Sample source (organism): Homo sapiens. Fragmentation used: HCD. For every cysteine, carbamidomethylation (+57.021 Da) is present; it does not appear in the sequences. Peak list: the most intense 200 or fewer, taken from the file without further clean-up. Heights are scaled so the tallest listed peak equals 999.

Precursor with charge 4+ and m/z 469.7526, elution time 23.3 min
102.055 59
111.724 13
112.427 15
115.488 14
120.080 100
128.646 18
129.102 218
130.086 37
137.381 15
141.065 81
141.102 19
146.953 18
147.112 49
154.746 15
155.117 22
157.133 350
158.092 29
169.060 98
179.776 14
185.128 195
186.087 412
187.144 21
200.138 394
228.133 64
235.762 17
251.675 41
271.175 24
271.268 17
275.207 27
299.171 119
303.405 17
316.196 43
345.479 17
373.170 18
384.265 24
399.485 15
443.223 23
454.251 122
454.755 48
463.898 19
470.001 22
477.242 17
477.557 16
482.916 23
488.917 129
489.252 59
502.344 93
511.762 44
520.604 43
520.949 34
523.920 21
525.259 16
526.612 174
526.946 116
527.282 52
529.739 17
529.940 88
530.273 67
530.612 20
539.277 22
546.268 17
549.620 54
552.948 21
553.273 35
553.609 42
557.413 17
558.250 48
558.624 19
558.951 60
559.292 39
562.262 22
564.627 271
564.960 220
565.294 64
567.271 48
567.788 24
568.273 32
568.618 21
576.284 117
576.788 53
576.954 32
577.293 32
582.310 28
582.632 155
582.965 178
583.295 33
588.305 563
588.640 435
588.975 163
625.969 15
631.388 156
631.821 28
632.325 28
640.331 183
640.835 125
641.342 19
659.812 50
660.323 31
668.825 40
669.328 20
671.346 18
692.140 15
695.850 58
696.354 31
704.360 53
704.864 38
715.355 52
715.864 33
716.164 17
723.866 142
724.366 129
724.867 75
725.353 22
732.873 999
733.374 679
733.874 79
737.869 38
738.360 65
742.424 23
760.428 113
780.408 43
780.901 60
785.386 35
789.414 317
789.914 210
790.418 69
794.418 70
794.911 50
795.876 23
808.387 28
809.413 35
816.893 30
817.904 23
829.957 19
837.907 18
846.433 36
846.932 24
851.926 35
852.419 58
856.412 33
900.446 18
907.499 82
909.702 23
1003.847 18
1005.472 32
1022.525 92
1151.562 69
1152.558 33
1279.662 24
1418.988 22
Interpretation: LANIGQKEDFEEARKK - very strong, 99%
PTMs: none; Elemental formula: C81H134N24O27; Share of listed intensity explained: 76%; Cleavages seen: 14 of 15; Precursor neutral mass: 1874.981 Da; Order not shown by the fragments: A13-R14
Marked peaks:
m/z 147.112: y1
m/z 275.207: y2
m/z 502.344: y4
m/z 251.675: y4^2
m/z 631.388: y5
m/z 316.196: y5^2
m/z 760.428: y6
m/z 907.499: y7
m/z 454.251: y7^2
m/z 1022.525: y8
m/z 511.762: y8^2
m/z 1151.562: y9
m/z 576.284: y9^2
m/z 1279.662: y10
m/z 640.331: y10^2
m/z 704.360: y11^2
m/z 732.873: y12^2
m/z 488.917: y12^3
m/z 789.414: y13^2
m/z 526.612: y13^3
m/z 846.433: y14^2
m/z 564.627: y14^3
m/z 588.305: y15^3
m/z 185.128: b2
m/z 299.171: b3
m/z 129.102: y1-H2O
m/z 130.086: y1-NH3
m/z 742.424: y6-H2O
m/z 631.821: y10-NH3^2
m/z 695.850: y11-NH3^2
m/z 723.866: y12-H2O^2
m/z 780.408: y13-H2O^2
m/z 780.901: y13-NH3^2
m/z 157.133: a2
m/z 271.175: a3
m/z 158.092: internal AN-CO
m/z 186.087: internal AN
m/z 200.138: internal NI-CO
m/z 228.133: internal NI
m/z 373.170: internal KED
m/z 443.223: internal GQKE
m/z 102.055: immonium E
m/z 120.080: immonium F
m/z 454.755: y7^2+i
m/z 489.252: y12^3+i
m/z 526.946: y13^3+i
m/z 527.282: y13^3+2i
m/z 564.960: y14^3+i
m/z 565.294: y14^3+2i
m/z 576.788: y9^2+i
m/z 577.293: y9^2+2i
m/z 588.640: y15^3+i
m/z 588.975: y15^3+2i
m/z 632.325: y10-NH3^2+i
m/z 640.835: y10^2+i
m/z 641.342: y10^2+2i
m/z 696.354: y11-NH3^2+i
m/z 704.864: y11^2+i
m/z 724.366: y12-H2O^2+i
m/z 724.867: y12-H2O^2+2i
m/z 733.374: y12^2+i
m/z 733.874: y12^2+2i
m/z 789.914: y13^2+i
m/z 790.418: y13^2+2i
m/z 846.932: y14^2+i
m/z 1152.558: y9+i